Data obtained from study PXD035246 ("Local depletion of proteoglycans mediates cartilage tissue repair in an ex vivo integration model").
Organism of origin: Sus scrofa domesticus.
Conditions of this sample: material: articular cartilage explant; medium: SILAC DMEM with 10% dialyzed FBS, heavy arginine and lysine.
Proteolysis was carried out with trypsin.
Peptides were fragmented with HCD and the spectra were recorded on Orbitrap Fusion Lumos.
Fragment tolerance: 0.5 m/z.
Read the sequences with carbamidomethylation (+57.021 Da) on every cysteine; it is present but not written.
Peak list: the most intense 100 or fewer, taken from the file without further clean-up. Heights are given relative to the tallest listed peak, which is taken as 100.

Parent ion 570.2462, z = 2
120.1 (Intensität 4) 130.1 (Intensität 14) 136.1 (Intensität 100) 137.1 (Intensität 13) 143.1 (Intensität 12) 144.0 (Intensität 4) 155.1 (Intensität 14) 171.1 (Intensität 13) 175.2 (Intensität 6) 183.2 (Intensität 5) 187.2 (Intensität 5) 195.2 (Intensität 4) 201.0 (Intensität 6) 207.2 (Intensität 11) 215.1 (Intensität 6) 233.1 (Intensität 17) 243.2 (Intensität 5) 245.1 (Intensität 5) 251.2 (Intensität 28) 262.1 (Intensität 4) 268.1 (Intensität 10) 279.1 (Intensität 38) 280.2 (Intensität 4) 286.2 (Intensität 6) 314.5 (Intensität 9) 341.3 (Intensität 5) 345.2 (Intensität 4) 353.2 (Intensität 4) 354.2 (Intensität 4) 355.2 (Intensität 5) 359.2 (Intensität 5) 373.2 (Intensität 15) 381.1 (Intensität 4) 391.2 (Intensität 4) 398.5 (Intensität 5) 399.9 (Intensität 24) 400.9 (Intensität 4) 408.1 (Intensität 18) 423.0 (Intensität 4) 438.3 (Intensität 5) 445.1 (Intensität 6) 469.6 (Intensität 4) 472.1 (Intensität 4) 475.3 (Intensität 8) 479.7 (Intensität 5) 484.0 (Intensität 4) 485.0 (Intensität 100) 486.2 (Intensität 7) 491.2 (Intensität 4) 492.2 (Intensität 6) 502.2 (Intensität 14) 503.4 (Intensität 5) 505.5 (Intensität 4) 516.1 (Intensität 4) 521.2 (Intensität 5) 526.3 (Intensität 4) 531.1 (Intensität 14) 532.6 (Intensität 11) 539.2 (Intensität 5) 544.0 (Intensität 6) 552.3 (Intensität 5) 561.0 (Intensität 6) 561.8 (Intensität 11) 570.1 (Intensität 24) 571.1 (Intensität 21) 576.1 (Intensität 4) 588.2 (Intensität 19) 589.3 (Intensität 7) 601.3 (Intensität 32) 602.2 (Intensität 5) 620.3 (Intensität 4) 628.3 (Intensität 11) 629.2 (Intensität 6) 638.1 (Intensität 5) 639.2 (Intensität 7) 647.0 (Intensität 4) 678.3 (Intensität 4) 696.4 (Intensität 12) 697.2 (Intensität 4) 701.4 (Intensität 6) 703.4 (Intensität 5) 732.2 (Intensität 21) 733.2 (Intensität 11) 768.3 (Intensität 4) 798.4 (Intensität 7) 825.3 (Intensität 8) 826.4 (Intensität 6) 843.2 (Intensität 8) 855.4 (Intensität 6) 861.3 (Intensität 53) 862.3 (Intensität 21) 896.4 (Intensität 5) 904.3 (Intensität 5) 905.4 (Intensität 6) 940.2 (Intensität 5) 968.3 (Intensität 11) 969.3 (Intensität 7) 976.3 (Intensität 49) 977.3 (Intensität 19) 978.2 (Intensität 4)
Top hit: YDEMVESMK[+8.0142] (confidence 99%)
PTMs: a heavy SILAC label on K9
Formula: C41[13C]6H74N8[15N]2O18S2
Cleavages seen: 8 of 8
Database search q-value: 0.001
Measured neutral mass: 1138.478 Da
Order taken from the database: none
Assignments: y7 861.3; y8 976.3; b2 279.1; y5 601.3; a2 251.2; y6 732.2; y7 M+1 862.3; y8 M+1 977.3; b3 408.1; y3 373.2; y4 502.2; y1 155.1; y6 M+1 733.2; y2-H2O 268.1; y2 286.2; y5 M+1 602.2; y4 M+1 503.4; b5 638.1; b4 539.2; b4-H2O 521.2